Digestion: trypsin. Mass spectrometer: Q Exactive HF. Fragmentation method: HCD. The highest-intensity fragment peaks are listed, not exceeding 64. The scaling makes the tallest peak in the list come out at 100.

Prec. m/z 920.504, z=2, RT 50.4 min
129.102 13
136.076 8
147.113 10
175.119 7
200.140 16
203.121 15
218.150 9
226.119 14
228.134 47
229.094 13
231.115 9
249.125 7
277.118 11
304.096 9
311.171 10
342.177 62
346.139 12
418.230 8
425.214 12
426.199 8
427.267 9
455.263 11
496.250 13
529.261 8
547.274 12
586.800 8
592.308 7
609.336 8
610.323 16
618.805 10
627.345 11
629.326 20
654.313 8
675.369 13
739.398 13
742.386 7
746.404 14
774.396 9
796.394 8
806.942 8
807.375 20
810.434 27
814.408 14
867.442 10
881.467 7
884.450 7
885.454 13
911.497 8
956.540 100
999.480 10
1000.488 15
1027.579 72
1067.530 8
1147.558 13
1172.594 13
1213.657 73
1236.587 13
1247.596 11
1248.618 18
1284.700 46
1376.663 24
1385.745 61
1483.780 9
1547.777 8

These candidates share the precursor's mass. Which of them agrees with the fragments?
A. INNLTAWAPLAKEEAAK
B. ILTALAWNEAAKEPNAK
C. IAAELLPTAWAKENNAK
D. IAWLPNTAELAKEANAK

Answer: A
Matched b and y ions by option: 16 for A, 3 for B, 3 for C and 2 for D.

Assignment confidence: 99%
Peak annotations:
mz,ion
147.113,y_1
218.150,y_2
418.230,y_4
547.274,y_5
675.369,y_6
746.404,y_7
956.540,y_9
1027.579,y_10
1213.657,y_11
1284.700,y_12
1385.745,y_13
806.942,y_15++
228.134,b_2
342.177,b_3
455.263,b_4
627.345,b_6
129.102,y_1-H2O
529.261,y_5-H2O
609.336,b_6-H2O
610.323,b_6-NH3
796.394,b_7-NH3
867.442,b_8-NH3
200.140,a_2
427.267,a_4
911.497,p-H2O++
229.094,internal-NN